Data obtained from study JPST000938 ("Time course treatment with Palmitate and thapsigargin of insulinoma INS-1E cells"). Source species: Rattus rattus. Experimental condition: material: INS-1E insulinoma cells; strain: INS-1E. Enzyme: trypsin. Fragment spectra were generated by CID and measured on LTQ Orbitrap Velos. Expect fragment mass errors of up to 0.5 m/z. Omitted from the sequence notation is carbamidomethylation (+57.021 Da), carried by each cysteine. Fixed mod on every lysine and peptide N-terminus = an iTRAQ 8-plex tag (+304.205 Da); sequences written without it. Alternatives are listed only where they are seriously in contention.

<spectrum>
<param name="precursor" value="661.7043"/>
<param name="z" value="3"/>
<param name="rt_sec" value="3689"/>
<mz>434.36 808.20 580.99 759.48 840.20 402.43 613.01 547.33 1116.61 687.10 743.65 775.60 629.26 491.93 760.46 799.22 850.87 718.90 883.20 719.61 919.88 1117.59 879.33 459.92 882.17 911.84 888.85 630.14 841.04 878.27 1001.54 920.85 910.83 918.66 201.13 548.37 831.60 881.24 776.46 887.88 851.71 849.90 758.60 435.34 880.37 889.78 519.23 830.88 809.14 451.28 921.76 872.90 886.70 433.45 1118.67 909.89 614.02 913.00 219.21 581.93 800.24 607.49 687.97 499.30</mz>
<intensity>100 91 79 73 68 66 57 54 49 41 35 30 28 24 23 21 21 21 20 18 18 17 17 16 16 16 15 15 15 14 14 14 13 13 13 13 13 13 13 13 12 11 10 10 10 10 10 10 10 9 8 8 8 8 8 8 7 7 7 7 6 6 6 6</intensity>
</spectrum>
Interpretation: ELPDLEDLM[+15.9949]KR
Match confidence: confident, 99%
Chemical formula: C72[13C]14H147N21[15N]2O27S
Calculated monoisotopic mass: 1982.0968 Da
Bond coverage: 6 of 10
Neutral mass: 1982.091 Da
Residues whose order the peaks leave open: P3-D4, L5-E6, L8-M9, K10-R11
Assignments:
- b1, 434.36
- b4, 759.48
- y7^2, 613.01
- b2, 547.33
- b7, 1116.61
- y10^2, 775.60
- y5^2, 491.93
- b4 M+1, 760.46
- y9^2, 718.90
- b7 M+1, 1117.59
- b6, 1001.54
- b2 M+1, 548.37
- b1 M+1, 435.34
- a2, 519.23
- y2, 607.49